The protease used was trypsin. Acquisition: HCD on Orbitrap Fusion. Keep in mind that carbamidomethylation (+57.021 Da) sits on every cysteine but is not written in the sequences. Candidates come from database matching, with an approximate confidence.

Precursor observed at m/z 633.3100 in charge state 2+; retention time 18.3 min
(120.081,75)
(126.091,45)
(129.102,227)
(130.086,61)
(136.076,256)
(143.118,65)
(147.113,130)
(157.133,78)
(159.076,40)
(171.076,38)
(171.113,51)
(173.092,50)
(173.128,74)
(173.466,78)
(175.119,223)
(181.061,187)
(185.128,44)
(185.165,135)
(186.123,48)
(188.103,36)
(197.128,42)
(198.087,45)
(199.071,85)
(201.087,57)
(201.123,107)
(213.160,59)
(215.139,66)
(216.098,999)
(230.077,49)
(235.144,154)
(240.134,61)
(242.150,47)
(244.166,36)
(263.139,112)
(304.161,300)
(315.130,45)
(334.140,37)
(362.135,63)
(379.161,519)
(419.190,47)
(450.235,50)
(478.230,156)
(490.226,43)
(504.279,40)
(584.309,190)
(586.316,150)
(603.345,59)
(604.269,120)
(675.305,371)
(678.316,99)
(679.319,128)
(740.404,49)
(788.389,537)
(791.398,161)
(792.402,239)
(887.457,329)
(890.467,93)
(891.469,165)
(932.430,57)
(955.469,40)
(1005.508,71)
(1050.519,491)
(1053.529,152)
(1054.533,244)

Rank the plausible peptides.
1) SQYVIANADER (prob. 99%)

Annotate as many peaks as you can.
| m/z | ion |
|---|---|
| 136.08 | Y immonium |
| 157.13 | internal-IA-28 |
| 175.12 | y1 |
| 185.13 | internal-IA |
| 185.17 | internal-VI-28 |
| 188.10 | a2 |
| 198.09 | b2-18 |
| 199.07 | b2-17 |
| 213.16 | internal-VI |
| 216.10 | b2 |
| 235.14 | internal-YV-28 |
| 263.14 | internal-YV |
| 304.16 | y2 |
| 362.14 | b3-17 |
| 379.16 | b3 |
| 419.19 | y3 |
| 450.24 | a4 |
| 478.23 | b4 |
| 490.23 | y4 |
| 504.28 | internal-QYVI |
| 604.27 | y5 |
| 675.31 | y6 |
| 788.39 | y7 |
| 887.46 | y8 |
| 1050.52 | y9 |